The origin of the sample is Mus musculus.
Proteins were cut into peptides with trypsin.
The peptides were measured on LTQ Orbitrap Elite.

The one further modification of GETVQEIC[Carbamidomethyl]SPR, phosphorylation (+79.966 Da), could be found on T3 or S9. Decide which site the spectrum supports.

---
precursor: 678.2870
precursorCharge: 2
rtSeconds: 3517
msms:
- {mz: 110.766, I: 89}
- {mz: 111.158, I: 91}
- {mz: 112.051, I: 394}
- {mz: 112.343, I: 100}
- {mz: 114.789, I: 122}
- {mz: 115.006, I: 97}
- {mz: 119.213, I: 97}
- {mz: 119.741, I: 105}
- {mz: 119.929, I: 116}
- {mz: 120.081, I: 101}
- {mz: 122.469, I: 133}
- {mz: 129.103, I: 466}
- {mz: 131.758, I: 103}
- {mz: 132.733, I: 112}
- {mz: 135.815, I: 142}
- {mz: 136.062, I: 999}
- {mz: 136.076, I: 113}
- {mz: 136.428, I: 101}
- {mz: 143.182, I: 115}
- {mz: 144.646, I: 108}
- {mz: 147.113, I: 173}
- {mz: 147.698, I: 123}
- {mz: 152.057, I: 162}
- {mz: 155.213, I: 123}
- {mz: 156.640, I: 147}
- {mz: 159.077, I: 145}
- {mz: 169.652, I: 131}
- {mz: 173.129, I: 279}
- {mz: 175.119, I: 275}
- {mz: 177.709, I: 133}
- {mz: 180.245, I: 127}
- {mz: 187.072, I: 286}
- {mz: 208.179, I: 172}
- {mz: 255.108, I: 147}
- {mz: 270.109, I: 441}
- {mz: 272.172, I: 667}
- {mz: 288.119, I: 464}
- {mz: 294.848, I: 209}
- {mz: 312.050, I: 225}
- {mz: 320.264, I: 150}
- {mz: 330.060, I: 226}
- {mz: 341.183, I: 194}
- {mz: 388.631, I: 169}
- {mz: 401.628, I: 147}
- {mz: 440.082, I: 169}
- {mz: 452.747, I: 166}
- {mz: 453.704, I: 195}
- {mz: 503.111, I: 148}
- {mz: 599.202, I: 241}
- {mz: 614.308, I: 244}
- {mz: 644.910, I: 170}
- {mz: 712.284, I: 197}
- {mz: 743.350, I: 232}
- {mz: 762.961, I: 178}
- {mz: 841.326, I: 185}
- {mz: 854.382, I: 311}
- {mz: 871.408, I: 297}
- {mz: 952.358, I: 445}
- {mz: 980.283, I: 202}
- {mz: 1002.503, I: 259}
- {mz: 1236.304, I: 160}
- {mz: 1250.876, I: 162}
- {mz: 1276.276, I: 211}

b3 at 288.119, y4 at 599.202 and y5 at 712.284 can be matched with the modification on S9, but not with it on T3. Answer: S9 (GETVQEIC[Carbamidomethyl]S[Phospho]PR).

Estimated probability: 99%
Identified fragments: y1 = 175.12; y2 = 272.17; y4 = 599.20; y5 = 712.28; y6 = 841.33; b2 = 187.07; b3 = 288.12; y5-H3PO4 = 614.31; y6-H3PO4 = 743.35; y7-H3PO4 = 871.41; y7-NH3 = 952.36; b3-H2O = 270.11; a2 = 159.08